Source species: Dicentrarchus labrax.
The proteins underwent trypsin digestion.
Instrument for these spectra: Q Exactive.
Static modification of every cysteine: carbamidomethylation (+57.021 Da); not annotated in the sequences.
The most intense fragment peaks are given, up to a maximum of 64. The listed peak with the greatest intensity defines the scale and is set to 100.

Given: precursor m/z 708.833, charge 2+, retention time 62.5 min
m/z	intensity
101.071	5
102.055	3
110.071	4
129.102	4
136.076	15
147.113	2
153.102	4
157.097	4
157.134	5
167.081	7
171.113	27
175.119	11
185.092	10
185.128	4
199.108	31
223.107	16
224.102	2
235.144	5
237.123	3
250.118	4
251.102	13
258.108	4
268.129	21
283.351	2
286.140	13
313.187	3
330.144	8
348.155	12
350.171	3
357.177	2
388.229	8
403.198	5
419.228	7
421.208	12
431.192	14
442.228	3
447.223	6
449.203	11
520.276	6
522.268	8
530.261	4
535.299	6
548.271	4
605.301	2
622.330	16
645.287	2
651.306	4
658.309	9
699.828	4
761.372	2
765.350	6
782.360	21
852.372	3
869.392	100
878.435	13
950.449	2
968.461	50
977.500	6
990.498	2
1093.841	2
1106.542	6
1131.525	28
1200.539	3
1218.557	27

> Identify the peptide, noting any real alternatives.
TPSYVSCSFGGVR
Confidence in the match: confident, 99%

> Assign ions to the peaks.
- y1, 175.119
- y4, 388.229
- y5, 535.299
- y6, 622.330
- y7, 782.360
- y8, 869.392
- y9, 968.461
- y10, 1131.525
- y11, 1218.557
- y12^2, 658.309
- b2, 199.108
- b3, 286.140
- b4, 449.203
- b5, 548.271
- y6-NH3, 605.301
- y8-NH3, 852.372
- y9-H2O, 950.449
- y11-H2O, 1200.539
- b3-H2O, 268.129
- b4-H2O, 431.192
- b5-H2O, 530.261
- a2, 171.113
- a4, 421.208
- a5, 520.276
- parent-H2O^2, 699.828
- internal GV-CO, 129.102
- internal GV, 157.097
- internal PS-H2O, 167.081
- internal PS, 185.092
- internal SY-CO, 223.107
- internal SY, 251.102
- internal PSY-H2O, 330.144
- internal PSY, 348.155
- internal SYV, 350.171
- internal PSYV, 447.223
- immonium Y, 136.076

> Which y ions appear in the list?
y1, y4, y5, y6, y7, y8, y9, y10, y11 and y12.

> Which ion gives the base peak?
Ion: y8. m/z: 869.392. Corresponds to the last 8 residues (SCSFGGVR), charge 1+.